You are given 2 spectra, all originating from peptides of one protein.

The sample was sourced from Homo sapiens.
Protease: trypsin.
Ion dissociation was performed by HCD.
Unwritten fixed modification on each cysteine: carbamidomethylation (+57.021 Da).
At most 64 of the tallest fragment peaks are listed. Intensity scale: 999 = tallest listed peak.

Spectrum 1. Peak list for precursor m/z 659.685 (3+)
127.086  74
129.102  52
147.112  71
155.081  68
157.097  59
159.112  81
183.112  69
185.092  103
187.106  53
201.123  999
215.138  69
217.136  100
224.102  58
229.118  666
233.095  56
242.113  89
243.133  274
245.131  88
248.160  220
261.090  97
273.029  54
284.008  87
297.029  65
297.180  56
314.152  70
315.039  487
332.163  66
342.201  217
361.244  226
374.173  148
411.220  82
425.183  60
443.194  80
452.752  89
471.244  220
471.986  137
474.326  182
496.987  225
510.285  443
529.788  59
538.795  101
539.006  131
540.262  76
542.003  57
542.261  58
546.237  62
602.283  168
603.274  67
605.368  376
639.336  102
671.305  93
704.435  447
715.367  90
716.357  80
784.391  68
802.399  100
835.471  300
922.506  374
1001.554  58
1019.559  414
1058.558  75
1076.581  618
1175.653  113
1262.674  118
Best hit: DLLEMLSVGPSMVMILTK
Posterior probability: 99%
Ion assignments:
127.086  74 (internal GP-CO)
129.102  52 (y1-H2O)
147.112  71 (y1)
155.081  68 (internal GP)
157.097  59 (internal VG)
159.112  81 (internal SV-CO)
183.112  69 (?)
185.092  103 (internal PS)
187.106  53 (internal SV)
201.123  999 (a2)
215.138  69 (internal LT)
217.136  100 (internal ML-CO)
224.102  58 (internal GPS-H2O)
229.118  666 (b2)
233.095  56 (internal EM-CO)
242.113  89 (internal GPS)
243.133  274 (internal LE)
245.131  88 (internal ML)
248.160  220 (y2)
261.090  97 (internal EM)
273.029  54 (?)
284.008  87 (?)
297.029  65 (?)
297.180  56 (?)
314.152  70 (internal MLS-H2O)
315.039  487 (?)
332.163  66 (internal MLS)
342.201  217 (b3)
361.244  226 (y3)
374.173  148 (internal LEM)
411.220  82 (?)
425.183  60 (?)
443.194  80 (?)
452.752  89 (y8-H2O++)
471.244  220 (b4)
471.986  137 (?)
474.326  182 (y4)
496.987  225 (?)
510.285  443 (y9++)
529.788  59 (y10-H2O++)
538.795  101 (y10++)
539.006  131 (?)
540.262  76 (?)
542.003  57 (?)
542.261  58 (?)
546.237  62 (internal PSMVM)
602.283  168 (b5)
603.274  67 (?)
605.368  376 (y5)
639.336  102 (?)
671.305  93 (?)
704.435  447 (y6)
715.367  90 (b6)
716.357  80 (?)
784.391  68 (b7-H2O)
802.399  100 (b7)
835.471  300 (y7)
922.506  374 (y8)
1001.554  58 (y9-H2O)
1019.559  414 (y9)
1058.558  75 (?)
1076.581  618 (y10)
1175.653  113 (y11)
1262.674  118 (y12)

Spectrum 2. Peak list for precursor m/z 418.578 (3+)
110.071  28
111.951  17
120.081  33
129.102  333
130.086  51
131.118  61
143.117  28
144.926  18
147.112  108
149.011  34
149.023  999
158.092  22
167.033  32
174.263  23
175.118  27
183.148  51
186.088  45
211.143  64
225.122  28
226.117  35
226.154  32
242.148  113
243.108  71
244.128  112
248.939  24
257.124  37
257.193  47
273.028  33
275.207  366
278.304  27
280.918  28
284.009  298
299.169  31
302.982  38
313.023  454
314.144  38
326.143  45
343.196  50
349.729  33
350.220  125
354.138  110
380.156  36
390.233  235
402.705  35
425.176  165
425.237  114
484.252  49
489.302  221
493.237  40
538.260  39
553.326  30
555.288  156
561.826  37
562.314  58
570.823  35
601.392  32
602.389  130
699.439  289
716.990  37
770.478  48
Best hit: IQGANAPLVN(deam)KK
Posterior probability: 99%
Ion assignments:
110.071  28 (?)
111.951  17 (?)
120.081  33 (?)
129.102  333 (y1-H2O)
130.086  51 (y1-NH3)
131.118  61 (?)
143.117  28 (?)
144.926  18 (?)
147.112  108 (y1)
149.011  34 (?)
149.023  999 (?)
158.092  22 (?)
167.033  32 (?)
174.263  23 (?)
175.118  27 (?)
183.148  51 (?)
186.088  45 (?)
211.143  64 (?)
225.122  28 (b2-NH3)
226.117  35 (?)
226.154  32 (?)
242.148  113 (b2)
243.108  71 (internal GAN)
244.128  112 (?)
248.939  24 (?)
257.124  37 (internal QGA)
257.193  47 (?)
273.028  33 (?)
275.207  366 (y2)
278.304  27 (?)
280.918  28 (?)
284.009  298 (?)
299.169  31 (b3)
302.982  38 (?)
313.023  454 (?)
314.144  38 (internal GANA)
326.143  45 (?)
343.196  50 (internal VN(deam)K)
349.729  33 (?)
350.220  125 (y6++)
354.138  110 (?)
380.156  36 (?)
390.233  235 (y3)
402.705  35 (?)
425.176  165 (?)
425.237  114 (internal PLVN(deam))
484.252  49 (b5)
489.302  221 (y4)
493.237  40 (?)
538.260  39 (b6-NH3)
553.326  30 (?)
555.288  156 (b6)
561.826  37 (?)
562.314  58 (y11-NH3++)
570.823  35 (y11++)
601.392  32 (?)
602.389  130 (y5)
699.439  289 (y6)
716.990  37 (?)
770.478  48 (y7)

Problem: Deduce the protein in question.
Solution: Thioredoxin domain-containing protein 3 (NME8, Q8N427).

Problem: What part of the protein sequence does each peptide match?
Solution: IQGANAPLVNKK (98-109), DLLEMLSVGPSMVMILTK (508-525).

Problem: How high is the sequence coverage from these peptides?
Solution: Out of 588 residues, 30; that is 5%.